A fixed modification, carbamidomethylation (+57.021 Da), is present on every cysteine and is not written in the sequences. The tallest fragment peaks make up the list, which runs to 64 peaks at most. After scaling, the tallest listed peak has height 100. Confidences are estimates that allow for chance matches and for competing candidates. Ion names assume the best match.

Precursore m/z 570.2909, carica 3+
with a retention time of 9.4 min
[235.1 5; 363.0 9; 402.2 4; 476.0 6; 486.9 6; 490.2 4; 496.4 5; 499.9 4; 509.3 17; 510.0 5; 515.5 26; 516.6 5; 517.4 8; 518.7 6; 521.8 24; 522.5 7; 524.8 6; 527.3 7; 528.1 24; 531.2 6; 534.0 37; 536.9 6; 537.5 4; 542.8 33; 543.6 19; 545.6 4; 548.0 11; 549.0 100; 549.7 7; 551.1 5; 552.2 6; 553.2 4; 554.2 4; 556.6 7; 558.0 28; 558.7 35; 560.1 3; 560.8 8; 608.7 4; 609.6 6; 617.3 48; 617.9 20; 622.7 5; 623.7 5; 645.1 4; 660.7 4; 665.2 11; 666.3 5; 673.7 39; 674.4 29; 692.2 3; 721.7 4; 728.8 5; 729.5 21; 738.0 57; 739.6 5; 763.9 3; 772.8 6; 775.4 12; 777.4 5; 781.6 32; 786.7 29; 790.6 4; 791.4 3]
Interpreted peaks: 402.2 is y3, 531.2 is y4, 509.3 is y8++, 617.3 is y10++, 673.7 is y11++, 738.0 is y12++, 781.6 is y13++, 235.1 is b2, 363.0 is b3, 692.2 is b6
Sequences that fit:
* M(ox)SQLSETQKEEVRK (prob. 0.99)
Elemental formula: C69H121N21O27S
Precursor error: +2.8 ppm
Protein match: Acetyltransferase (GNAT) family protein (C8U37_10623, A0A2T5IM43)
Protein positions: 9-22
Species: Trichococcus patagoniensis
Order taken from the database: S5-E6, T7-E10, V12-K14

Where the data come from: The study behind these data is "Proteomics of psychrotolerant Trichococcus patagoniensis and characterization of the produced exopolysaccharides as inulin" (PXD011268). Derived from Trichococcus patagoniensis. Sample conditions: strain: DSM 18806T; material: cells; treatment: growth at 30 °C; extract: French press lysate, in-gel tryptic digest; fraction: gel slice c. enzyme=trypsin. These are CID spectra acquired on LTQ Orbitrap. Fragments were measured at unit resolution, so match them within 0.5 m/z.